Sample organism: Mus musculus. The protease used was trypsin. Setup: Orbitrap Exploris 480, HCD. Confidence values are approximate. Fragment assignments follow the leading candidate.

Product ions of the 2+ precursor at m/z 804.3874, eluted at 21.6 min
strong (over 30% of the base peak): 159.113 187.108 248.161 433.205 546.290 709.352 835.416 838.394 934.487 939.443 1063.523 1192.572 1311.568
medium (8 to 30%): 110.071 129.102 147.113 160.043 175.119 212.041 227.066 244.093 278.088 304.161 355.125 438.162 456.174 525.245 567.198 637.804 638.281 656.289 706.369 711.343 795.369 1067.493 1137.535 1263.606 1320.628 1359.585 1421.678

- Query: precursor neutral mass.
  The value is 1606.760 Da, the product of (m/z − 1.00728) and 2.

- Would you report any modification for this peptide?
  Nope.

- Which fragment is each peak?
  147.113: y1+ +K
706.369: y7+
835.416: y8+ +E
934.487: y9+ +V
1063.523: y10+ +E
1192.572: y11+ +E
1263.606: y12+ +A
1320.628: y13+ +G
1421.678: y14+ +T
711.343: y14++
187.108: b2+ +SV
129.102: y1-H2O+
656.289: b7-H2O+
159.113: a2+

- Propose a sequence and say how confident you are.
  SVTGAEEVESSGSLQK, strong, 90%

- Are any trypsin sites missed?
  Missed cleavages: none.

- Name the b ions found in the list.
  b2.

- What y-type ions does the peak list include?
  y1, y7, y8, y9, y10, y11, y12, y13 and y14.

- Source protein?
  Calpain-2 catalytic subunit (Capn2, O08529), residues 265 to 280 (shared; other genes: 1).